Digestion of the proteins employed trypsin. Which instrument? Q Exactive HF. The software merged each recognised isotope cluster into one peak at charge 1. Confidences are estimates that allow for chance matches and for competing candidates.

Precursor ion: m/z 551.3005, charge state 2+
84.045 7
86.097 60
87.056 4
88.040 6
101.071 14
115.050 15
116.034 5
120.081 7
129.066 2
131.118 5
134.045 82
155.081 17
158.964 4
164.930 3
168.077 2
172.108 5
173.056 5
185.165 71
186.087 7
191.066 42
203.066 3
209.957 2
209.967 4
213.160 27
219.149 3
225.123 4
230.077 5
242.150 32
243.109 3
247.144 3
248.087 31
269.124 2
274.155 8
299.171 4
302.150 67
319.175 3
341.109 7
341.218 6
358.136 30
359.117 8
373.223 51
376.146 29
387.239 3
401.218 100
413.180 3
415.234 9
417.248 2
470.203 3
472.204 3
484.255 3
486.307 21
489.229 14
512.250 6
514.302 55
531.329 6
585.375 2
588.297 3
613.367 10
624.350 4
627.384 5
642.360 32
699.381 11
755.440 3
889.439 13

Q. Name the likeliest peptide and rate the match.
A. {"LVPGFVIQGGD": "very high, 98%"}

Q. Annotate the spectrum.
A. Imm-Q-17 84.05 | Imm-L/I 86.10 | GG-28 internal 87.06 | Imm-D 88.04 | Imm-Q 101.07 | GG internal 115.05 | y1-18 116.03 | Imm-F 120.08 | y1 134.05 | PG internal 155.08 | y2-18 173.06 | a2 185.17 | QG internal 186.09 | y2 191.07 | b2 213.16 | FV-28 internal 219.15 | y3-18 230.08 | IQ internal 242.15 | QGG internal 243.11 | FV internal 247.14 | y3 248.09 | IQG internal 299.17 | PGF internal 302.15 | VIQ internal 341.22 | y4-18 358.14 | y4-17 359.12 | y4 376.15 | VPGF internal 401.22 | GFVI internal 417.25 | y5-17 472.20 | a5 486.31 | y5 489.23 | b5 514.30 | a6 585.38 | y6 588.30 | b6 613.37 | PGFVIQ internal 642.36 | y9 889.44

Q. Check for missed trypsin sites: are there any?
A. None were missed.

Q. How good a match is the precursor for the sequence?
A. Error -0.1 ppm vs. calculated m/z 551.3006.